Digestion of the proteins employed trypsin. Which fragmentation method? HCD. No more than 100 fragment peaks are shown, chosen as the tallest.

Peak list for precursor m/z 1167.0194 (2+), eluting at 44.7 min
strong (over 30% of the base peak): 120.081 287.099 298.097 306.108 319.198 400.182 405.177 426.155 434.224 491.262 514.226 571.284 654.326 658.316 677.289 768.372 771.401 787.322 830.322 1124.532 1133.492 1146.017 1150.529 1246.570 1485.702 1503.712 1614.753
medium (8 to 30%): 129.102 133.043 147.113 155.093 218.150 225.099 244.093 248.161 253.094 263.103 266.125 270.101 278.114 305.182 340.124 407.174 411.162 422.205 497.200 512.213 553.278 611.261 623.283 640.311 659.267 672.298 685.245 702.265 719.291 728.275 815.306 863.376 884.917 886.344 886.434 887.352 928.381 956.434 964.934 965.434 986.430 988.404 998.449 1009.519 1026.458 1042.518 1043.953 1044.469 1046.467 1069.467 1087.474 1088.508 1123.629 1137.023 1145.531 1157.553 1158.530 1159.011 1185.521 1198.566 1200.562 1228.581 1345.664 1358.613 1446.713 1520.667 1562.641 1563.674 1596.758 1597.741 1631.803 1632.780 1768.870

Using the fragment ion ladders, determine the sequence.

Precursor (2+) at m/z 1167.0194: neutral mass 2332.024 Da.

y ladder, starting at 19.018 for water plus a proton, read from the C-terminus:
y1 147.113: +128.095 = K
y2 248.161: +101.048 = T
y3 319.198: +71.037 = A
y4 434.224: +115.026 = D
y5 571.284: +137.060 = H
y6 658.316: +87.032 = S
y7 771.401: +113.085 = L/I
y8 886.434: +115.033 = D
y9 1046.467: +160.033 = C(+57.02)
y10 1133.492: +87.025 = S
y11 1246.570: +113.078 = L/I
y(n) 1503.712: +257.142 = a gap that may be E + K, or R + T (this step gives no order)
MH+ exceeds the last y ion by 829.32, corresponding to a stretch of undetermined residues

b ions, from the N-terminus, starting at a proton (1.007):
b(n) 306.108: +305.101 = a stretch of undetermined residues
b(n) 405.177: +99.069 = V
b(n) 702.265: +297.088 = a gap that may be C(+57.02) + H (this step gives no order)
b(n) 830.322: +128.057 = Q
b(n) 887.352: +57.030 = G
b(n) 988.404: +101.052 = T
b(n) 1087.474: +99.070 = V
b(n) 1200.562: +113.088 = L/I
b(n) 1562.641: +362.079 = a stretch of undetermined residues

That gives <gap 305.101>V<gap 297.088>QGTVLSC[Carbamidomethyl]DLSHDATK; these steps do not settle the rest. L is written for L/I.

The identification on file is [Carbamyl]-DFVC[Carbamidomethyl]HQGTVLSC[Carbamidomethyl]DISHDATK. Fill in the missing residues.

305.101 Da is [Carbamyl]-DF, whose residues add up to 305.101.
297.088 Da is C[Carbamidomethyl]H, whose residues add up to 297.090.
Whole peptide: calculated 2332.021 Da, measured 2332.024.

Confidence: 0.99
Identified fragments: 120.081: F immonium | 129.102: y1-H2O | 133.043: C(cam) immonium | 147.113: y1 | 225.099: internal-SH | 248.161: y2 | 253.094: internal-HD | 266.125: internal-HQ | 270.101: internal-C[Carbamidomethyl]H-CO | 278.114: a2 | 298.097: internal-C[Carbamidomethyl]H | 306.108: b2 | 319.198: y3 | 340.124: internal-SHD | 405.177: b3 | 407.174: internal-FVC[Carbamidomethyl] | 411.162: internal-SHDA | 426.155: internal-C[Carbamidomethyl]HQ | 434.224: y4 | 553.278: y5-H2O | 571.284: y5 | 640.311: y6-H2O | 658.316: y6 | 702.265: b5 | 771.401: y7 | 830.322: b6 | 884.917: y16^2+ | 886.434: y8 | 887.352: b7 | 956.434: y17-NH3^2+ | 964.934: y17^2+ | 965.434: y17^2+ isotope | 988.404: b8 | 1046.467: y9 | 1069.467: b9-H2O | 1087.474: b9 | 1133.492: y10 | 1200.562: b10 | 1228.581: y11-H2O | 1246.570: y11 | 1485.702: y14-H2O | 1503.712: y14 | 1562.641: b13 | 1614.753: y15-NH3